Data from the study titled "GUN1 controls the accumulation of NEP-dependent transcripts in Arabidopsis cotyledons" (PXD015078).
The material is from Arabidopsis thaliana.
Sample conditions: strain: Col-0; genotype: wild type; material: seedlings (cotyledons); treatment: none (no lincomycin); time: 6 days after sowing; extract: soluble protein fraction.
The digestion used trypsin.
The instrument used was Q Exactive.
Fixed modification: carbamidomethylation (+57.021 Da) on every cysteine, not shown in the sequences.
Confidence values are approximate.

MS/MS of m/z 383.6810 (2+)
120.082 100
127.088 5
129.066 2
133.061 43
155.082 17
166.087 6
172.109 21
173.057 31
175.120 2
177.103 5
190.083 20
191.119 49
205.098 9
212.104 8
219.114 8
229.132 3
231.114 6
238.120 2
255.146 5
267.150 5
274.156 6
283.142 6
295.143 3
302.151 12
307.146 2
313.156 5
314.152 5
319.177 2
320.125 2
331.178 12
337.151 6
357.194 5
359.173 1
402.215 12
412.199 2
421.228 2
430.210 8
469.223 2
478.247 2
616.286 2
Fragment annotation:
mz,ion
120.082,imm. F
127.088,int(GP-CO)
129.066,b2
133.061,y1
155.082,int(GP)
173.057,y2-NH3
177.103,int(GF-CO)
190.083,y2
205.098,int(GF)
212.104,int(GPG)
255.146,a4
267.150,int(FF-CO)
283.142,b4
295.143,int(FF)
302.151,int(PGF)
320.125,y3-NH3
337.151,y3
359.173,int(GPGF)
402.215,a5
412.199,b5-H2O
430.210,b5
616.286,b7-H2O
Putative peptide: AGPGFFGN, 99%
Mods: none | Molecular formula: C36H47N9O10 | Calculated monoisotopic mass: 765.3446 Da | Precursor mass error: +3.7 ppm | Matched intensity: 69% | Backbone bonds with an ion: 5 of 7 | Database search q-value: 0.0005 | Order taken from the database: A1-G2, P3-G4